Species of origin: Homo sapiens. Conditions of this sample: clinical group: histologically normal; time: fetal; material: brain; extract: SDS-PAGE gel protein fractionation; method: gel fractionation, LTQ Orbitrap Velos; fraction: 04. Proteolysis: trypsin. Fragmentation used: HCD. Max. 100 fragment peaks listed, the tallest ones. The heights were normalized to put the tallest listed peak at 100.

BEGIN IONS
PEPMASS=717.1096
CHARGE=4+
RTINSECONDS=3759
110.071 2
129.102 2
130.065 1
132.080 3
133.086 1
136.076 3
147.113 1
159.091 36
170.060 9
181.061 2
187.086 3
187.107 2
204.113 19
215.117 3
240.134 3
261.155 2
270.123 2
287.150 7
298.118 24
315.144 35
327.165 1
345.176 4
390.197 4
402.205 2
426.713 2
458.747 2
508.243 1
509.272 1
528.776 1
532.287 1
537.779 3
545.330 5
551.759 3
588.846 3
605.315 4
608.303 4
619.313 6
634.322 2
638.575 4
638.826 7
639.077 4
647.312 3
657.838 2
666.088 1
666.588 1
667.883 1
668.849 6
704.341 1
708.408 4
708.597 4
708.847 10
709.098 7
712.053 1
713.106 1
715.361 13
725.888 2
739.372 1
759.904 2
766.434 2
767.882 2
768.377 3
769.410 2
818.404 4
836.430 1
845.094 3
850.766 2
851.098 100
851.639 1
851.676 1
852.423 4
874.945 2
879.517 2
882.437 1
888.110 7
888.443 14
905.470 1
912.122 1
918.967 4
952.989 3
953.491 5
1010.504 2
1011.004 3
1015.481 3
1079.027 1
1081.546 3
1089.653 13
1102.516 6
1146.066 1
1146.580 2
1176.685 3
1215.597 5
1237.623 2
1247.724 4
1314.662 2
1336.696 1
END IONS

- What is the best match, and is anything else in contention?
  - WQPPLSHN(+0.98)GVLTGYVLSYHPLDEGGK (0.99)

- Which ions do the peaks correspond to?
  110.071 is H immonium; 129.102 is y1-H2O+; 136.076 is Y immonium; 147.113 is y1+; 159.091 is W immonium; 187.107 is y2-NH3+; 261.155 is y3+; 287.150 is a2+; 298.118 is b2-NH3+; 315.144 is b2+; 390.197 is y4+; 426.713 is y8++; 508.243 is y9++; 532.287 is internal-PPLSH; 551.759 is y10++; 608.303 is y11++; 638.575 is y24++++; 638.826 is y24++++ isotope; 639.077 is y24++++ 2nd isotope; 647.312 is internal-PPLSHN(+0.98); 657.838 is y12++; 715.361 is y7+; 739.372 is y13++; 767.882 is y14++; 768.377 is y14++ isotope; 818.404 is y15++; 851.098 is y24+++; 852.423 is y8+; 874.945 is y16++; 952.989 is y18++; 953.491 is y18++ isotope; 1010.504 is y19++; 1011.004 is y19++ isotope; 1015.481 is y9+; 1079.027 is y20++; 1102.516 is y10+; 1215.597 is y11+; 1314.662 is y12+